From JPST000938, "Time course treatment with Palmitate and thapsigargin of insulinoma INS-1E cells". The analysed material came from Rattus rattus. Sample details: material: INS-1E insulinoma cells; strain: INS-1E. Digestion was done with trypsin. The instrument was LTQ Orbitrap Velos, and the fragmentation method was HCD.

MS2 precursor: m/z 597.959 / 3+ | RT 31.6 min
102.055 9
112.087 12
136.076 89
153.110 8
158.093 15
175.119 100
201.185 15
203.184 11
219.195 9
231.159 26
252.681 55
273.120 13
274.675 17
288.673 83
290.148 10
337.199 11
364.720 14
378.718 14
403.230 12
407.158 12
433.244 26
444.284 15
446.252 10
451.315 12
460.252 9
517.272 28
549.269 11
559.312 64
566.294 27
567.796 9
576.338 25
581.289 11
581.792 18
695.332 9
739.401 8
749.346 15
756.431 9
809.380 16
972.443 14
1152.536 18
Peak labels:
175.119	y1
290.148	y2
403.230	y3
566.294	y4
695.332	y5
809.380	y6
972.443	y7
231.159	b1++
576.338	b2
288.673	b2++
337.199	b3++
549.269	b6++
158.093	y1-NH3
273.120	y2-NH3
1152.536	y9-CH4SO
559.312	b2-NH3
756.431	b4-CH4SO
407.158	int YNE
102.055	E immonium
112.087	R-NH3 immonium
136.076	Y immonium
Possible peptides:
- (itraq8)-RDPM(ox)YNEYLDR (99%)
Formula: C70[13C]7H118N21[15N]O25S
Source protein: Sad1 and UNC84 domain containing 1 (Get4, A0A8I6A965)
Location: 271-281
Measured neutral mass: 1790.855 Da